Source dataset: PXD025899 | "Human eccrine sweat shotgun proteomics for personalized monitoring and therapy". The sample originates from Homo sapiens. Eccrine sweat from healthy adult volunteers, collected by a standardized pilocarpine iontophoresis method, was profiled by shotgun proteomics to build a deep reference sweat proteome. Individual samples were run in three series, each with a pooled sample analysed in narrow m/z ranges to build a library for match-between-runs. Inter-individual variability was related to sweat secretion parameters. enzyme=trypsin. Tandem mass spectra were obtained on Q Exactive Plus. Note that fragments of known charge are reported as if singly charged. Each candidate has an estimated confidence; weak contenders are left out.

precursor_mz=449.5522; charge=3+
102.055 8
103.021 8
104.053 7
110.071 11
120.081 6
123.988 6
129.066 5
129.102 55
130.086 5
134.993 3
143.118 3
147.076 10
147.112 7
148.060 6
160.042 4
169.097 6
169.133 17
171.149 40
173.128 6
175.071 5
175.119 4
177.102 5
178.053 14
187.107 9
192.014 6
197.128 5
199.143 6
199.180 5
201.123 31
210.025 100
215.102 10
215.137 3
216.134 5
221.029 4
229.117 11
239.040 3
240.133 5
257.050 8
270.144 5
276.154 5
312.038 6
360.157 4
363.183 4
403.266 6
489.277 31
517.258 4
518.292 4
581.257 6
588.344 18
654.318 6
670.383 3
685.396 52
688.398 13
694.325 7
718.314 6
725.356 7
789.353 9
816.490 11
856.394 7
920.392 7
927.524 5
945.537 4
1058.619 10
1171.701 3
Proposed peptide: VVDLMAHM[+15.9949]ASKE, probability 0.99
Calculated mass: 1345.6370 Da; Precursor mass error: -1.7 ppm; Matched intensity: 20%; Cleavages seen: 8 of 11; From protein: Glyceraldehyde-3-phosphate dehydrogenase (GAPDH, P04406); Taxon: Homo sapiens; Residues the ladder does not order: D3-L4, M8-A9
Explained peaks:
* 148.060 = y1
* 276.154 = y2
* 363.183 = y3
* 581.257 = y5
* 718.314 = y6
* 789.353 = y7
* 920.392 = y8
* 199.143 = b2
* 517.258 = y5-CH4SO
* 654.318 = y6-CH4SO
* 725.356 = y7-CH4SO
* 856.394 = y8-CH4SO
* 171.149 = a2
* 102.055 = immonium E
* 104.053 = immonium M
* 110.071 = immonium H